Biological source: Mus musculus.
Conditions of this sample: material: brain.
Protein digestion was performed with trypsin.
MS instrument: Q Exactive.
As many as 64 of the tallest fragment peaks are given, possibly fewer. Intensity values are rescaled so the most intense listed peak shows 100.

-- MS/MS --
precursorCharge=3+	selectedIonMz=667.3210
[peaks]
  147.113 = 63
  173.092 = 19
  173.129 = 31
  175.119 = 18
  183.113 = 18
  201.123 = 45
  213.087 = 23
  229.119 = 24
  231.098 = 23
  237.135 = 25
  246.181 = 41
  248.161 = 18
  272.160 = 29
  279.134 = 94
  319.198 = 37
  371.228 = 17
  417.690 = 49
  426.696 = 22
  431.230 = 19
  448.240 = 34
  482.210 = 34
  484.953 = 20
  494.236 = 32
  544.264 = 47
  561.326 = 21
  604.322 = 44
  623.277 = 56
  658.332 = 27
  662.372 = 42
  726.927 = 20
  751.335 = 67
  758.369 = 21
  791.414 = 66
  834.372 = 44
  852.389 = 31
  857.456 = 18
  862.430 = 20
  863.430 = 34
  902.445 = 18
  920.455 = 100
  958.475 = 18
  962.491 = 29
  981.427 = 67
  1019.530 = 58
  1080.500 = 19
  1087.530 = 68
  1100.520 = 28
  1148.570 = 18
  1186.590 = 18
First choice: HVQEEQTEVEETIEATK
Probability: 99%
Elemental formula: C83H134N22O35
Mass error: +1.5 ppm
Cleavages seen: 14 of 16
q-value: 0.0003
Source protein: Neurofilament light polypeptide (Nefl, P08551)
Location: 447-463
Protein's organism: Mus musculus
Observed mass: 1998.941 Da
Ion assignments: y1 at 147.11, int(AT) at 173.09, int(EV-28) at 201.12, int(TE-18) at 213.09, int(EV) at 229.12, int(TE) at 231.10, b2 at 237.14, y2 at 248.16, y5-18^2 at 272.16, y3 at 319.20, b7-18^2 at 417.69, b7^2 at 426.70, y4 at 448.24, b8-18^2 at 482.21, b4 at 494.24, y5 at 561.33, b5 at 623.28, y6 at 662.37, b6 at 751.34, y7 at 791.41, b7-18 at 834.37, b7 at 852.39, y8-18 at 902.45, y8 at 920.46, b8 at 981.43, y9 at 1019.53, b9 at 1080.50, y10 at 1148.57